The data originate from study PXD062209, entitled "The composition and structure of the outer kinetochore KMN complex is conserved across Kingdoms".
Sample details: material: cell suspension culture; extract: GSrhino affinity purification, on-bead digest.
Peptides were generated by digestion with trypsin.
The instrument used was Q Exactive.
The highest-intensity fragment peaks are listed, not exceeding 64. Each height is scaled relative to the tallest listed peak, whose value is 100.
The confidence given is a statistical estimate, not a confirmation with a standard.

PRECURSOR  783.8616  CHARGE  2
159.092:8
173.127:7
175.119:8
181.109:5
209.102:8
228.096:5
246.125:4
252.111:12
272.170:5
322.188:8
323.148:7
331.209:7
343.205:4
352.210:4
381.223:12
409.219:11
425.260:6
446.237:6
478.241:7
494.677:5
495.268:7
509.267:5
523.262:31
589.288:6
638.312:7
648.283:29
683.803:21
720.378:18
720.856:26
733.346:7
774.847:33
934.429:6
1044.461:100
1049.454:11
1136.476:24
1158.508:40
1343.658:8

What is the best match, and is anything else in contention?
SIAHNPENDEEGVR
Certainty: 99%

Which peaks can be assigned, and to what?
a2 173.13, y1 175.12, internal AH-CO 181.11, internal AH 209.10, internal HN 252.11, internal IAH 322.19, internal AHN 323.15, y3 331.21, a4 381.22, b4 409.22, a5 495.27, b5 523.26, y5 589.29, y11++ 648.28, y12++ 683.80, y9 1044.46, y10 1158.51

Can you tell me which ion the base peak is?
m/z 1044.461 is identified as y9, representing the last 9 residues (PENDEEGVR), charge 1+.